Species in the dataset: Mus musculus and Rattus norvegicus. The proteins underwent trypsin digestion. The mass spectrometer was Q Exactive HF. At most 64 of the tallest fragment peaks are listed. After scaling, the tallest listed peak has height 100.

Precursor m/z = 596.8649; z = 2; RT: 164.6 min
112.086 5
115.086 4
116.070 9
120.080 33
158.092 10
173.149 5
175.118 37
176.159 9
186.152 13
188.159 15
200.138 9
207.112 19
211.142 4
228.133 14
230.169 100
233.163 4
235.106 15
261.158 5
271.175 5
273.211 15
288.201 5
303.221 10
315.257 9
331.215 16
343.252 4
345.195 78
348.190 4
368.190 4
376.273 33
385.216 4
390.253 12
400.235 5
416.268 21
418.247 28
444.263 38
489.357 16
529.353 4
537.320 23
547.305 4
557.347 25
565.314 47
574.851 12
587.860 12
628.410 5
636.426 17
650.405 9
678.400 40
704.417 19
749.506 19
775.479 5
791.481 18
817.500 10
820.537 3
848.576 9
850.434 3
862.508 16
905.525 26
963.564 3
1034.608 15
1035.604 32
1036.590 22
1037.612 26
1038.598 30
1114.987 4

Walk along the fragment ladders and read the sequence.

From precursor m/z 596.8649 and charge 2+, the neutral mass comes to 1191.715 Da.

The y series goes from the C-terminus, and its starting value is water plus a proton (19.018):
y1 175.118: +156.100 = R
y2 288.201: +113.083 = L/I
y 628.410: +340.209 = a gap that this step does not resolve
y 775.479: +147.069 = F
y 862.508: +87.029 = S
What remains between the final y ion and the whole peptide (MH+)? 330.21 = T with the terminal +229.16

b series | from N-terminus | start H+ (1.007):
b1 331.215: +330.208 = T with the terminal +229.16
b2 418.247: +87.032 = S
b3 565.314: +147.067 = F
b4 678.400: +113.086 = L/I
b5 791.481: +113.081 = L/I
b6 905.525: +114.044 = N
Delta mass, final b ion to full peptide (MH+ minus water): 269.19 = a gap that could be L/I + R

Calculated mass 1191.718 Da; matched peptide (tmt)-TSFLLNLR. The steps do not tell L from I, so the letters chosen there are not shown by the ladders.

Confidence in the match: secure, 99%
Annotation: 112.086 is immonium R-NH3 | 120.080 is immonium F | 158.092 is y(1)-NH3+ | 175.118 is y(1)+ | 230.169 is whole tag | 271.175 is y(2)-NH3+ | 288.201 is y(2)+ | 303.221 is a(1)+ | 331.215 is b(1)+ | 348.190 is int SFL | 385.216 is y(3)-NH3+ | 390.253 is a(2)+ | 400.235 is b(2)-H2O+ | 418.247 is b(2)+ | 537.320 is a(3)+ | 547.305 is b(3)-H2O+ | 565.314 is b(3)+ | 587.860 is parent-H2O++ | 628.410 is y(5)+ | 650.405 is a(4)+ | 678.400 is b(4)+ | 775.479 is y(6)+ | 791.481 is b(5)+ | 862.508 is y(7)+ | 905.525 is b(6)+